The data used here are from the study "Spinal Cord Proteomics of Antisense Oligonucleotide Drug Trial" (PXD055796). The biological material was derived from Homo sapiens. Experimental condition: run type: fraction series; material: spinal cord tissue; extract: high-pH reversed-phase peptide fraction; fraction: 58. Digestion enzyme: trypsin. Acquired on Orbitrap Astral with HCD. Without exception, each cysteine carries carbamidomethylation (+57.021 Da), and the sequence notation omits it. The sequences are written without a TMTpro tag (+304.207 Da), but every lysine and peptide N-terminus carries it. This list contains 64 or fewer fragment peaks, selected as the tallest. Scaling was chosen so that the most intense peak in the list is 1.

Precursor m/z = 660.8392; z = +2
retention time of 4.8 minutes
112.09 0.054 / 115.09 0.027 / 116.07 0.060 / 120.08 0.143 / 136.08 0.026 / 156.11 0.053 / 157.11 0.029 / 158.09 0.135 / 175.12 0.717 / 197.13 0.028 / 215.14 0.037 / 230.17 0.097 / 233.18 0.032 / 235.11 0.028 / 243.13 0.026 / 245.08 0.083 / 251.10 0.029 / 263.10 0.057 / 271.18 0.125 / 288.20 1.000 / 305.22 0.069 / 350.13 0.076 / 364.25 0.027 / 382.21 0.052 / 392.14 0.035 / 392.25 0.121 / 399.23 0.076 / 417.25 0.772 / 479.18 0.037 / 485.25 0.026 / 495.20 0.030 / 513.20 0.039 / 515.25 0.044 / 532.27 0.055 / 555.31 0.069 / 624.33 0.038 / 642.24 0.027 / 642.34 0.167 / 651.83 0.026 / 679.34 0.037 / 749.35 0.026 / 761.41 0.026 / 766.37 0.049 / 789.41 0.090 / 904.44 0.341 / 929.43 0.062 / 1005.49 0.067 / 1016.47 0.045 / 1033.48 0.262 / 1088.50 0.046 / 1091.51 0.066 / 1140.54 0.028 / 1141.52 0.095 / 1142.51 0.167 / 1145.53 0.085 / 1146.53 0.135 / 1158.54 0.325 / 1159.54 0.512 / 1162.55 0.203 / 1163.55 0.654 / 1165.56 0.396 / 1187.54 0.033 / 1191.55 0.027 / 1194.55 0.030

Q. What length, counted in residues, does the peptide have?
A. The peptide has 8 residues.

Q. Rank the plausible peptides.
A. SYSFDEIR, confident

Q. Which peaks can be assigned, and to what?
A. 112.09 [immonium R-NH3], 120.08 [immonium F], 136.08 [immonium Y], 157.11 [y1-H2O], 158.09 [y1-NH3], 175.12 [y1], 215.14 [int(EI-CO)], 235.11 [int(SF)], 243.13 [int(EI)], 245.08 [int(DE)], 251.10 [int(YS)], 263.10 [int(FD)], 271.18 [y2-NH3], 288.20 [y2], 350.13 [int(SFD)], 364.25 [a1], 392.14 [int(FDE)], 392.25 [b1], 399.23 [y3-H2O], 417.25 [y3], 479.18 [int(SFDE)], 513.20 [int(YSFD)], 515.25 [y4-NH3], 532.27 [y4], 555.31 [b2], 624.33 [b3-H2O], 642.34 [b3], 651.83 [p-H2O++], 679.34 [y5], 749.35 [y6-NH3], 761.41 [a4], 766.37 [y6], 789.41 [b4], 904.44 [b5], 929.43 [y7], 1005.49 [a6], 1033.48 [b6]

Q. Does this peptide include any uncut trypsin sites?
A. Count: 0.

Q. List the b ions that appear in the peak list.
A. b1, b2, b3, b4, b5 and b6.

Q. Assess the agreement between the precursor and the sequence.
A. The error is -3.3 ppm, given a calculated m/z of 660.8414.

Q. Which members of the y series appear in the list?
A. y1, y2, y3, y4, y5, y6 and y7.